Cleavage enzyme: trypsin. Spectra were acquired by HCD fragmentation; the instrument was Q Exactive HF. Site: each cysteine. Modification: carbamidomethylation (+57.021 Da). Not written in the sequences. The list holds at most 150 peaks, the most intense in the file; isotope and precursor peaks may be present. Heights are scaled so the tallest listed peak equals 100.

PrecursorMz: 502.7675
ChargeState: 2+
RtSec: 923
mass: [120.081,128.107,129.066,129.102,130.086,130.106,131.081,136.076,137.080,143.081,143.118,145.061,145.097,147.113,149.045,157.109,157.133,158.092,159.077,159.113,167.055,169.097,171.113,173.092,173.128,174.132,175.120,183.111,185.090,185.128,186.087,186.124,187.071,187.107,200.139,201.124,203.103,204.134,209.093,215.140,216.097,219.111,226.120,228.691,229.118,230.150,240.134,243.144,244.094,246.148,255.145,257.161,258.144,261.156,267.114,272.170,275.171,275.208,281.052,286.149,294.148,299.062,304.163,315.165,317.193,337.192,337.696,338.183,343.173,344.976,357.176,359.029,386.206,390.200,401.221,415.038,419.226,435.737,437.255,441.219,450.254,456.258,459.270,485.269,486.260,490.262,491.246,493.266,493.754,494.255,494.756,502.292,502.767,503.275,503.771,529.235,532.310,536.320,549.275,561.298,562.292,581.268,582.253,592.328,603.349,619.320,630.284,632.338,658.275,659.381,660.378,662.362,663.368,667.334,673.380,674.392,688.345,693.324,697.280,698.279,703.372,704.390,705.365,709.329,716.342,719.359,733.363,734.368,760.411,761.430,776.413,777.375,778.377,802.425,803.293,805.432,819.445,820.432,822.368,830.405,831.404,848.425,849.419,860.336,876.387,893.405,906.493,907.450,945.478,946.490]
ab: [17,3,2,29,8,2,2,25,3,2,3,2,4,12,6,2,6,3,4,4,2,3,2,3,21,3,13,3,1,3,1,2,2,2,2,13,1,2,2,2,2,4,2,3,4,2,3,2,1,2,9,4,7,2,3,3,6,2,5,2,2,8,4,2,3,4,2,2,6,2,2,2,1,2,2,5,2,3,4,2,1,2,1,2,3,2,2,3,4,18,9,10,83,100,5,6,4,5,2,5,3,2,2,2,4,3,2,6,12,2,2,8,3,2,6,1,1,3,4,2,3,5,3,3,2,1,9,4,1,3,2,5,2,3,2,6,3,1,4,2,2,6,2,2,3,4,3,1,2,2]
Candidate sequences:
  RADLYNPR	firm
Formula: C43H69N15O13; Theoretical neutral mass: 1003.5199 Da; Cleavages seen: 7 of 7; Precursor neutral mass: 1003.520 Da; Termini: one end was not made by the enzyme; Order taken from the database: none
Annotated peaks: 136.076: immonium Y | 137.080: immonium Y M+1 | 157.109: y1-H2O | 158.092: y1-NH3 | 175.120: y1 | 255.145: y2-NH3 | 272.170: y2 | 343.173: b3 | 456.258: b4 | 493.754: parent-H2O²⁺ | 494.255: parent-NH3²⁺ | 494.756: parent-NH3²⁺ M+1 | 502.767: parent²⁺ | 549.275: y4 | 619.320: b5 | 662.362: y5 | 663.368: y5 M+1 | 705.365: a6 | 716.342: b6-NH3 | 733.363: b6 | 734.368: b6 M+1 | 777.375: y6 | 778.377: y6 M+1 | 802.425: a7 | 830.405: b7 | 831.404: y7-NH3 | 848.425: y7